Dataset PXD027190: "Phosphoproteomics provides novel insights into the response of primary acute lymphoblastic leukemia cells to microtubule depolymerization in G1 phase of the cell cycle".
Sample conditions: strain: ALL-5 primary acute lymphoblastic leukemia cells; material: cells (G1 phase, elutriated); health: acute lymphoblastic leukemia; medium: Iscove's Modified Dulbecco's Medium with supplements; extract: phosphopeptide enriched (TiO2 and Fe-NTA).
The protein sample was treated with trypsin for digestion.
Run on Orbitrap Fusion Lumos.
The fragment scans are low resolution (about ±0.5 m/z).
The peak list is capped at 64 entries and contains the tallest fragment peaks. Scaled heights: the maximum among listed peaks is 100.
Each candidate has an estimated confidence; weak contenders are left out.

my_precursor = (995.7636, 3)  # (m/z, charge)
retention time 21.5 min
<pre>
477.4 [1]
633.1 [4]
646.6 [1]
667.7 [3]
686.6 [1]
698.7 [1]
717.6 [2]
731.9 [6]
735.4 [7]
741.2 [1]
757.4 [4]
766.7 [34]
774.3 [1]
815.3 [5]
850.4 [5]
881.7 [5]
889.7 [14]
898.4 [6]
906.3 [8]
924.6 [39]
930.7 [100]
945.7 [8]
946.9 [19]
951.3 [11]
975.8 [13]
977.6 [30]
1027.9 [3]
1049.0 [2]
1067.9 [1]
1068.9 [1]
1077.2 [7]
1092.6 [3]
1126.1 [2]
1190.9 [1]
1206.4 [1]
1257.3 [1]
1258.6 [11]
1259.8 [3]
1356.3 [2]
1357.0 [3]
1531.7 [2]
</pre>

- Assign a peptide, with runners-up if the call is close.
  (tmt)-NSSQQDNSSRES(ph)PS(ph)LEDEETK(tmt) (high); (tmt)-NSSQQDNS(ph)SRESPS(ph)LEDEETK(tmt) (very low); (tmt)-NSSQQDNSS(ph)RESPS(ph)LEDEETK(tmt) (very low)

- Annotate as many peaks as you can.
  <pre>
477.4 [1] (n/a)
633.1 [4] (y13^3)
646.6 [1] (n/a)
667.7 [3] (b10^2)
686.6 [1] (n/a)
698.7 [1] (n/a)
717.6 [2] (y4-H2O)
731.9 [6] (b11^2)
735.4 [7] (y4)
741.2 [1] (n/a)
757.4 [4] (b5-NH3)
766.7 [34] (b12-H3PO4^2)
774.3 [1] (n/a)
815.3 [5] (n/a)
850.4 [5] (y5)
881.7 [5] (y20^3)
889.7 [14] (b6)
898.4 [6] (b14-H3PO4^2)
906.3 [8] (n/a)
924.6 [39] (n/a)
930.7 [100] (n/a)
945.7 [8] (n/a)
946.9 [19] (n/a)
951.3 [11] (n/a)
975.8 [13] (n/a)
977.6 [30] (n/a)
1027.9 [3] (n/a)
1049.0 [2] (y15^2)
1067.9 [1] (n/a)
1068.9 [1] (n/a)
1077.2 [7] (b17-H3PO4^2)
1092.6 [3] (y7)
1126.1 [2] (b17^2)
1190.9 [1] (n/a)
1206.4 [1] (n/a)
1257.3 [1] (n/a)
1258.6 [11] (y9-H3PO4)
1259.8 [3] (n/a)
1356.3 [2] (n/a)
1357.0 [3] (y9)
1531.7 [2] (b12-H3PO4)
</pre>

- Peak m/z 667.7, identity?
  The ion b10^2 gives the peak at m/z 667.7; it corresponds to the first 10 residues (NSSQQDNSSR), charge 2+.